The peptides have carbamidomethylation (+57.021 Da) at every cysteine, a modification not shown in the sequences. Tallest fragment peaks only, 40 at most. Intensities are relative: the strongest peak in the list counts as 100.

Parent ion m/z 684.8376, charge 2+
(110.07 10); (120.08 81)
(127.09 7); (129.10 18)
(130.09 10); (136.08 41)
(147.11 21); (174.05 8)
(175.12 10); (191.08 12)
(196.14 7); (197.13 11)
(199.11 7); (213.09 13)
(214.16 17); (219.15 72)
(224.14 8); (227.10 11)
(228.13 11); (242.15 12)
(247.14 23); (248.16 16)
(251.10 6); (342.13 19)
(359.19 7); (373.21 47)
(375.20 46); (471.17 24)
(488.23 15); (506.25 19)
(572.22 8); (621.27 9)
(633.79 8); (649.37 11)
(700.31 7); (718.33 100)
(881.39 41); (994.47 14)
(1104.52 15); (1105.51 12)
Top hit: FVQLYPDEETK
Confidence in the match: confident, 99%
Modified residues: none
Elemental formula: C63H93N13O21
Monoisotopic mass: 1367.6609 Da
Precursor mass error: -0.2 ppm
Intensity explained: 80%
Observed mass: 1367.661 Da
Residues the ladder does not order: F1-V2
Identified fragments: imm. F (120.08), y_1-H2O (129.10), y_1-NH3 (130.09), imm. Y (136.08), y_1 (147.11), int. PD (213.09), int. QL-CO (214.16), a_2 (219.15), int. VQ (228.13), int. QL (242.15), b_2 (247.14), y_2 (248.16), int. PDE (342.13), y_3-H2O (359.19), b_3 (375.20), int. PDEE (471.17), y_4-H2O (488.23), y_4 (506.25), int. PDEET (572.22), y_5 (621.27), y_6-H2O (700.31), y_6 (718.33), y_7 (881.39), y_8 (994.47), y_9-H2O (1104.52), y_9-NH3 (1105.51)

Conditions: The study's record names Spodoptera frugiperda and Trichoplusia ni. The peptides come from proteins digested with trypsin. Fragment peaks have been charge-reduced to 1+ wherever their charge could be determined.